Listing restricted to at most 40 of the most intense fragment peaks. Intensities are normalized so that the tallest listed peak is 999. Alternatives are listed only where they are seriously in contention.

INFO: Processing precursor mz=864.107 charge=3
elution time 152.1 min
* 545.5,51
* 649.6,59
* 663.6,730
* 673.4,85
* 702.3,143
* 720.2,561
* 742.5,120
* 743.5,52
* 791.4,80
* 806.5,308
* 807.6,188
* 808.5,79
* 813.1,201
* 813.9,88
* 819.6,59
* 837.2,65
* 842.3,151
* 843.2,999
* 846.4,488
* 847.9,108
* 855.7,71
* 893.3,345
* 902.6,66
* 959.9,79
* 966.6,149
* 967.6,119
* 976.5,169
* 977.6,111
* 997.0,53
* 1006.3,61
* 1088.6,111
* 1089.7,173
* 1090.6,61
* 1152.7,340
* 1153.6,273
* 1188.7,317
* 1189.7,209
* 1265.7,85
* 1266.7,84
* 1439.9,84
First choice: (+229.16)-AIGSDTSDIVHIWC(+57.02)PEGM(+15.99)K(+229.16)
How sure: high, 99%
Runners-up: n/a
PTMs: a TMT 6/10/11-plex tag on the N-terminus, carbamidomethylation on C14, oxidation on M18 and a TMT 6/10/11-plex tag on K19; Calculated mass: 2589.2973 Da; Intensity explained: 65%; Protein match: Centromere protein U (CENPU, Q71F23); Location: 226-244; Observed mass: 2589.299 Da; Order not fixed by the main ion series: A1-D5, T6-D8, P15-E16, G17-K19
Peak identities: 545.5 b9^2, 663.6 b11^2, 673.4 b5, 702.3 y9^2, 720.2 b12^2, 742.5 y10-H2O^2, 806.5 y5, 807.6 y5 iso1, 813.1 b13^2, 893.3 b14^2, 959.9 y14^2, 966.6 y6, 976.5 b8, 977.6 b8 iso1, 997.0 b16-H2O^2, 1006.3 b16^2, 1089.7 b9, 1090.6 b9 iso1, 1152.7 y7, 1153.6 y7 iso1, 1188.7 b10, 1189.7 b10 iso1, 1265.7 y8, 1266.7 y8 iso1

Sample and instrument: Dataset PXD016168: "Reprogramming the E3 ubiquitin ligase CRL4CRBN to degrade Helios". Species sampled: Homo sapiens. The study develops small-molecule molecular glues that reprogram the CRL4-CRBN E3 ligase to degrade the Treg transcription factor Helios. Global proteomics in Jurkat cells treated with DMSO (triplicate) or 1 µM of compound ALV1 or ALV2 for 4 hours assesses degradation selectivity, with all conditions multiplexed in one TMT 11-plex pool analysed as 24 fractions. Conditions of this sample: run type: fraction series; strain: Jurkat; material: cells; health: T-cell acute lymphoblastic leukemia cell line; time: 4 hours; tmt channels: vehicle (DMSO) x3, ALV1 1 µM, ALV2 1 µM; fraction: 13. Proteolytic enzyme: trypsin. The fragmentation method was CID, and the measurements were made on Orbitrap Fusion Lumos. MS2 resolution: low (0.5 m/z tolerance).